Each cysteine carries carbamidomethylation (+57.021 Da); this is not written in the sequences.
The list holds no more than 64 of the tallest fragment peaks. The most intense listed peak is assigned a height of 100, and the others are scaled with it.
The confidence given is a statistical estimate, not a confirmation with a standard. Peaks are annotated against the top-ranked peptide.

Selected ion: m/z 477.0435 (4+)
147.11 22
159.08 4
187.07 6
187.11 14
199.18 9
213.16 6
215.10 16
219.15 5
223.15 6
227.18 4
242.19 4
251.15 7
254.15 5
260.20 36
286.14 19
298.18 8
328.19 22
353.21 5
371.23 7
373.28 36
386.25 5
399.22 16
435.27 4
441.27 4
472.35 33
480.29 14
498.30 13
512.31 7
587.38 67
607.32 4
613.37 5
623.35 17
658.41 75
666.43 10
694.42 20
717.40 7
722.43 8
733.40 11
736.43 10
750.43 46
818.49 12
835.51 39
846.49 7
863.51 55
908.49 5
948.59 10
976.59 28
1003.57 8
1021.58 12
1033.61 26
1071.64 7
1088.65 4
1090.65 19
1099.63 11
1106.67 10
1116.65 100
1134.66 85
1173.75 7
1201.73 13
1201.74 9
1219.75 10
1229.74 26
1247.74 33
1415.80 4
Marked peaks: 147.11 is y1, 260.20 is y2, 373.28 is y3, 472.35 is y4, 587.38 is y5, 658.41 is y6, 386.25 is y7²⁺, 613.37 is b6, 750.43 is b7, 863.51 is b8, 976.59 is b9, 1033.61 is b10, 1134.66 is b11, 1247.74 is b12, 717.40 is b14²⁺, 242.19 is y2-H2O, 298.18 is b6-H2O²⁺, 733.40 is b7-NH3, 846.49 is b8-NH3, 480.29 is b9-NH3²⁺, 1116.65 is b11-H2O, 1229.74 is b12-H2O, 1415.80 is b14-H2O, 722.43 is a7, 835.51 is a8, 948.59 is a9, 1106.67 is a11, 1219.75 is a12, 159.08 is internal-GT, 187.07 is internal-AD, 187.11 is internal-DV-CO, 199.18 is internal-II-CO, 213.16 is internal-VL, 215.10 is internal-DV, 223.15 is internal-LH-CO, 227.18 is internal-II, 251.15 is internal-LH, 286.14 is internal-ADV, 328.19 is internal-DVL, 399.22 is internal-LADV, 435.27 is internal-ALHI, 441.27 is internal-DVLL
Call: KKDGALHIIGTLADVLLK
Assignment confidence: 0.99
Also possible: -
Modifications: none; Chemical formula: C87H153N23O24; Mass error: -0.5 ppm; Intensity explained: 82%; Cleavages seen: 12 of 17; From protein: Importin N-terminal domain-containing protein (NEMVEDRAFT_v1g177781, A7RH01); Protein's organism: Nematostella vectensis; Neutral mass: 1904.145 Da; Order not shown by the fragments: K1-L6

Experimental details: Derived from Nematostella vectensis. Proteins were proteolysed with trypsin. MS/MS acquired on Q Exactive. Note that fragments of known charge are reported as if singly charged.